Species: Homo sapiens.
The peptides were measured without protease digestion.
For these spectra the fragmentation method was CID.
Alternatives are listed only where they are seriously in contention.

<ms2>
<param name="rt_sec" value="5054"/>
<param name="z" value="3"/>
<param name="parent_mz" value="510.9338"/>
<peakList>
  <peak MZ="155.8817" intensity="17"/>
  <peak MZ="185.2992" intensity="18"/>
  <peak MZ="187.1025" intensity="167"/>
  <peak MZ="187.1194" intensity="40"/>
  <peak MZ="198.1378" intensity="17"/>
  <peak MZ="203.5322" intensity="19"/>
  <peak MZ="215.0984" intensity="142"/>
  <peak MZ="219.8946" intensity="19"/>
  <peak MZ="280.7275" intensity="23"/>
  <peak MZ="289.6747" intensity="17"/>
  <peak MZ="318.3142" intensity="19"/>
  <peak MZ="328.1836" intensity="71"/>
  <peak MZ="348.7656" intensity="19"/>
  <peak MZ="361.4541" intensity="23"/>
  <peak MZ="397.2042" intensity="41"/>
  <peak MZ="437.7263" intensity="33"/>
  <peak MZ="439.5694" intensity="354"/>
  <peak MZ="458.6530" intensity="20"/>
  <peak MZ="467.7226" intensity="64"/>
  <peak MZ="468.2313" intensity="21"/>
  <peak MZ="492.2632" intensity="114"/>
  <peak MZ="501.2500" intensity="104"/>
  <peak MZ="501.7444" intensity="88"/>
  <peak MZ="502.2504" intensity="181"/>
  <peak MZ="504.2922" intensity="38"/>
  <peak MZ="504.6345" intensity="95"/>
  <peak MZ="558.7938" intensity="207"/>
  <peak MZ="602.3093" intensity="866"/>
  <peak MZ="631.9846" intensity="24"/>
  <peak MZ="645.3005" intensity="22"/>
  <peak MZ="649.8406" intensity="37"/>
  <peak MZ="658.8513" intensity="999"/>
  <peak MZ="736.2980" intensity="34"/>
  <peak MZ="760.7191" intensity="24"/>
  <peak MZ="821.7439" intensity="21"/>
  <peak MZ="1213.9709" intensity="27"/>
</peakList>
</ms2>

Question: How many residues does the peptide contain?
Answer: It has 13 residues.

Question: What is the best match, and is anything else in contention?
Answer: DVISIEKTGEHFR
Certainty: confident, 99%

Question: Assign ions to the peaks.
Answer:
215.0984 → b2
328.1836 → b3
397.2042 → b4-H2O
437.7263 → y7^2+
439.5694 → y11^3+
502.2504 → y8^2+
558.7938 → y9^2+
602.3093 → y10^2+
645.3005 → y5
649.8406 → y11-H2O^2+
658.8513 → y11^2+